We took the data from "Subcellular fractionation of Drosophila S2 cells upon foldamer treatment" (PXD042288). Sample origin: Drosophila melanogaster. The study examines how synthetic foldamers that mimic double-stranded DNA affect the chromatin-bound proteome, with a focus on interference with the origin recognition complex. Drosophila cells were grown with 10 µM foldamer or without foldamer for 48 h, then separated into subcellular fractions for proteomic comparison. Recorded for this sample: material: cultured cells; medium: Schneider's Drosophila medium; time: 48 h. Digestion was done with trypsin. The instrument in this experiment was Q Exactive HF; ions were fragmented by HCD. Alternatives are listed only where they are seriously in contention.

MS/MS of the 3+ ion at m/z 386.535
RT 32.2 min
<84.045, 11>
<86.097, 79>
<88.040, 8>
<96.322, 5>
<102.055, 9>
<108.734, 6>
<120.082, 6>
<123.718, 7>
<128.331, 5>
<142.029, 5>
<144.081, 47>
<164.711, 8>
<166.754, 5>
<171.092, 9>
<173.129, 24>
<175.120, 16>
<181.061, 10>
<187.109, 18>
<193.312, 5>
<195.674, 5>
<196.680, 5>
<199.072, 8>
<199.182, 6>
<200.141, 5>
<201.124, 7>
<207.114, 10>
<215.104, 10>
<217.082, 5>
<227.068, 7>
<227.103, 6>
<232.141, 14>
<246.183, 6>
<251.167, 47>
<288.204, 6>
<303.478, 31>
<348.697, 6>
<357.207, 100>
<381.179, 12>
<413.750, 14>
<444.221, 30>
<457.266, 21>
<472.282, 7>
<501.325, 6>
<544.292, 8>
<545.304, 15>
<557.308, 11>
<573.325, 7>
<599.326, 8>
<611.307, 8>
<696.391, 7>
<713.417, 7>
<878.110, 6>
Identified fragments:
175.120,y1 +R
501.325,y4 +GLR
251.167,y4++
713.417,y6 +PD
357.207,y6++
413.750,y7++ +L
457.266,y8++ +S
599.326,y5-NH3
696.391,y6-NH3
348.697,y6-NH3++
227.068,b2-H2O
102.055,a1
217.082,a2
173.129,internal SL-CO
201.124,internal SL
84.045,imm. E-H2O
86.097,imm. L/I
88.040,imm. D
Candidates:
* EDSLPDGLRR (almost certain, 99%)
Molecular formula: C47H80N16O18 | Intensity explained: 52% | Cleavages seen: 5 of 9 | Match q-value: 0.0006